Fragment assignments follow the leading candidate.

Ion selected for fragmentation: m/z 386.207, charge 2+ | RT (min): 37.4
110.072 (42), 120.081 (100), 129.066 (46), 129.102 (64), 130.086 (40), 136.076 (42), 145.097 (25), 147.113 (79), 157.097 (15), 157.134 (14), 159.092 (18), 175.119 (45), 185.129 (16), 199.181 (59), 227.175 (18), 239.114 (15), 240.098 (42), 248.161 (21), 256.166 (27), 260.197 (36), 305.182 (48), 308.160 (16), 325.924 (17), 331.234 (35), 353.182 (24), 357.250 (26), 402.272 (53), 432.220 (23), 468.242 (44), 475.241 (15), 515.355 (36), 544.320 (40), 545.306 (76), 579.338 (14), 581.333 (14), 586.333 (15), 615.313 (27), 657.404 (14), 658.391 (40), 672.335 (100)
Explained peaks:
120.08  immonium F
129.10  a2
130.09  y1-NH3
136.08  immonium Y
147.11  y1
157.10  b2
248.16  y2
305.18  y3
308.16  y5++
468.24  y4
615.31  y5
672.34  y6
Assignment: VGFYGTK (almost certain)
Modifications: none; Chemical formula: C37H54N8O10; Calculated mass: 770.3963 Da; Share of listed intensity explained: 41%; Backbone bonds with an ion: 6 of 6; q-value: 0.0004; Protein match: Dedicator of cytokinesis protein 7 (DOCK7, Q96N67); Position in protein: 1845-1851; Taxon: Homo sapiens; Observed mass: 770.399 Da; Residues the ladder does not order: none

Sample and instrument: The sample is from Homo sapiens. The sample: strain: VCaP; material: prostate cancer cell line. Protease: trypsin. Mass spectrometer Q Exactive Plus, fragmentation HCD.